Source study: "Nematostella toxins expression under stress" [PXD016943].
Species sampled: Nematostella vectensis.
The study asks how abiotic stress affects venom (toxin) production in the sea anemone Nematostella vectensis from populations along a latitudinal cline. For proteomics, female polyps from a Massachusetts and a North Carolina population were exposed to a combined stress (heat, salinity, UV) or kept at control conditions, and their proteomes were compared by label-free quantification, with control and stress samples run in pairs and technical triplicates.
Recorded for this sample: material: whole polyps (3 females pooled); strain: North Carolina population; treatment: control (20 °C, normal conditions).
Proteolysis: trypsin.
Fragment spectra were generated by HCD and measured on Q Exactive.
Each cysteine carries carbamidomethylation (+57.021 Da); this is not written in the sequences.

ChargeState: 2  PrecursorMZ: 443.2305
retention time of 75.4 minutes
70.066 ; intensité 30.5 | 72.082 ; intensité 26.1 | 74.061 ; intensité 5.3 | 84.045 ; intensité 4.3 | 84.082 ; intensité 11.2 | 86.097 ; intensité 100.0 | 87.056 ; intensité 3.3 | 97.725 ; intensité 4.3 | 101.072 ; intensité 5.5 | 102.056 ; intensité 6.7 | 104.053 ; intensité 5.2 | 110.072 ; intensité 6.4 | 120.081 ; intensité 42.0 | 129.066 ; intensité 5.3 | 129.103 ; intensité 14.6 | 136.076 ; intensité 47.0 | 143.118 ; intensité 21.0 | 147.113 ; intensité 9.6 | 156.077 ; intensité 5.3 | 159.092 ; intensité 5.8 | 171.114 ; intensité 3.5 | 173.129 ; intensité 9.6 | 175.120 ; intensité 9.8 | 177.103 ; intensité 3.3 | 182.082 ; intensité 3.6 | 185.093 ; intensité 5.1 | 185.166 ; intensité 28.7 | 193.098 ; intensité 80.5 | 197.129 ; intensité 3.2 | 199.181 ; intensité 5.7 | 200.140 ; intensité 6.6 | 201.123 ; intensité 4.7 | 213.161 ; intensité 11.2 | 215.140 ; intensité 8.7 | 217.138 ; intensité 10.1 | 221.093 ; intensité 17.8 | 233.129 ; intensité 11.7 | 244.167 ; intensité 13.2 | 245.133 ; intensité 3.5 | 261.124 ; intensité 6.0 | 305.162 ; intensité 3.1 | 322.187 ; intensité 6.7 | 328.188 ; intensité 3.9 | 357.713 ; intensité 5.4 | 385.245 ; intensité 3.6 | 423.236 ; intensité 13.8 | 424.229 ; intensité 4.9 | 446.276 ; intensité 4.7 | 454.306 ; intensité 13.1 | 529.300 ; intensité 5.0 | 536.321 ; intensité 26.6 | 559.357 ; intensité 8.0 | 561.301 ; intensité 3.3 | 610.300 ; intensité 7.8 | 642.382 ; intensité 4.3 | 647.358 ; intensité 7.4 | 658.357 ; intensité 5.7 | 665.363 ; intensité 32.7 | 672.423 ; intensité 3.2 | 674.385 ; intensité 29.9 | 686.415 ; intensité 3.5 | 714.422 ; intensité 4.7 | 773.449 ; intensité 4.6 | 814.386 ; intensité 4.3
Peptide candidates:
* GYELTFR (near certain)
Modified residues: none
Chemical formula: C41H60N10O12
Matched intensity: 51%
Bonds covered: 5 of 6
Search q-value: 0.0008
Source protein: Dolichyl-diphosphooligosaccharide--protein glycosyltransferase 48 kDa subunit (NEMVEDRAFT_v1g186036, A7S5W3)
Organism: Nematostella vectensis
Measured neutral mass: 884.446 Da
Assigned peaks: 175.120 -> y1 +R | 322.187 -> y2 +F | 423.236 -> y3 +T | 536.321 -> y4 +L | 665.363 -> y5 +E | 221.093 -> b2 +GY | 305.162 -> y2-NH3 | 647.358 -> y5-H2O | 193.098 -> a2 | 197.129 -> internal LT-H2O | 215.140 -> internal LT | 74.061 -> immonium T | 84.045 -> immonium E-H2O | 86.097 -> immonium L/I | 102.056 -> immonium E | 120.081 -> immonium F | 136.076 -> immonium Y